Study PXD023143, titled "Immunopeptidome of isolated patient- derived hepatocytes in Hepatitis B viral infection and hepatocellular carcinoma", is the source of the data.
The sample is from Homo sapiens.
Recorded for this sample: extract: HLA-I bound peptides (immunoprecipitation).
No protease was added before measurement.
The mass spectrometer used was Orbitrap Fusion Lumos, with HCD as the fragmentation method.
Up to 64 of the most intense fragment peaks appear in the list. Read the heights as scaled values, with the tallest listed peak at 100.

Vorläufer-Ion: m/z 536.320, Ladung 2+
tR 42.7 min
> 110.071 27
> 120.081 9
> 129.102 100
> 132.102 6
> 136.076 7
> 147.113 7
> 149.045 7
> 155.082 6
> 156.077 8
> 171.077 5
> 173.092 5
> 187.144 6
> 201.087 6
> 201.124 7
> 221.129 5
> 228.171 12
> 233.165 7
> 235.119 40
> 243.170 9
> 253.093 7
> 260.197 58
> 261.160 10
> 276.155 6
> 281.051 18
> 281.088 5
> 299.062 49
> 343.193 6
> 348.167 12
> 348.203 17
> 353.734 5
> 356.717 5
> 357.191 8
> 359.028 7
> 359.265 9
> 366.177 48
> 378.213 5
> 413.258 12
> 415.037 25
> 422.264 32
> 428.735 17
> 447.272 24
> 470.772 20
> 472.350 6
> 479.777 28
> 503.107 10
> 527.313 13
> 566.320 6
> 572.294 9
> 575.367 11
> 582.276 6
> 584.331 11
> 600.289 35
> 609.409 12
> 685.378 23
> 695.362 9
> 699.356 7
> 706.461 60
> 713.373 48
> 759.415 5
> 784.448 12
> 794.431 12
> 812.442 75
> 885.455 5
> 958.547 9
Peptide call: LDHPHIVKL
Conf.: 99%
Other possibilities: nothing close
Molecular formula: C50H82N14O12
Theoretical neutral mass: 1070.6237 Da
Matched intensity: 65%
Backbone bonds with an ion: 8 of 8
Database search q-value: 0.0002
From protein: Protein-tyrosine kinase 2-beta (PTK2B, Q14289)
Residues: 481-489
Assigned peaks:
| m/z | ion |
|---|---|
| 812.442 | b(7) |
| 706.461 | y(6) |
| 260.197 | y(2) |
| 713.373 | b(6) |
| 366.177 | b(3) |
| 235.119 | int. HP |
| 600.289 | b(5) |
| 422.264 | y(7)^2 |
| 479.777 | y(8)^2 |
| 110.071 | Imm-H |
| 447.272 | int. PHIV |
| 685.378 | a(6) |
| 470.772 | b(8)^2 |
| 348.203 | int. PHI |
| 527.313 | parent-18^2 |
| 609.409 | y(5) |
| 784.448 | a(7) |
| 228.171 | int. VK |
| 794.431 | b(7)-18 |
| 348.167 | b(3)-18 |
| 575.367 | int. PHIVK |
| 243.170 | y(2)-17 |
| 695.362 | b(6)-18 |
| 359.265 | y(3) |
| 958.547 | y(8) |
| 572.294 | a(5) |
| 357.191 | b(6)^2 |
| 253.093 | int. DH |
| 201.124 | a(2) |
| 472.350 | y(4) |
| 582.276 | b(5)-18 |
| 132.102 | y(1) |
| 353.734 | y(6)^2 |